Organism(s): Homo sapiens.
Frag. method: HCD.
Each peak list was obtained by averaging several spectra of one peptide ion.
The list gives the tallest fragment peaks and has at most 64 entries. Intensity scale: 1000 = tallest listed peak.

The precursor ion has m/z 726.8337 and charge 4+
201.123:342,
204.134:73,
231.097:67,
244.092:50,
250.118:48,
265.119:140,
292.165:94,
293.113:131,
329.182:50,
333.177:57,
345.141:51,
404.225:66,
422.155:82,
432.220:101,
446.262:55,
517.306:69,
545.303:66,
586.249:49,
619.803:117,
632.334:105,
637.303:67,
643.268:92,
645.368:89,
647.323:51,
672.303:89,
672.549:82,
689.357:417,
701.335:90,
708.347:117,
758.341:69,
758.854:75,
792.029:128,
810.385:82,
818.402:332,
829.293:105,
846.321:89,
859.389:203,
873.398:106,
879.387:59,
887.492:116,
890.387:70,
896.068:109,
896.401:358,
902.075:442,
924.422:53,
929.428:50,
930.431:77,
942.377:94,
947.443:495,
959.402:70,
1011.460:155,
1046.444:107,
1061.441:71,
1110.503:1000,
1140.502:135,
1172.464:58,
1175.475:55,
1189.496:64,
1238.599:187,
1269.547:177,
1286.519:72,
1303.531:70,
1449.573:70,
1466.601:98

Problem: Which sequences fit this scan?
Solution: SIQSDERDDITENYKYEEGSLQER (confidence 0.99)

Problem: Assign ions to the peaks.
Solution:
b2 201.123
internal-TE 231.097
internal-EN 244.092
internal-YE-CO 265.119
internal-YK 292.165
internal-YE 293.113
b3 329.182
internal-TEN 345.141
internal-YEE 422.155
y3 432.220
y4 545.303
y10++ 619.803
y5 632.334
y6 689.357
y11++ 701.335
y19+++ 792.029
y7 818.402
y21+++ 859.389
y14++ 873.398
y22+++ 902.075
y8-H2O 929.428
y8 947.443
b9 1046.444
y9 1110.503
y10 1238.599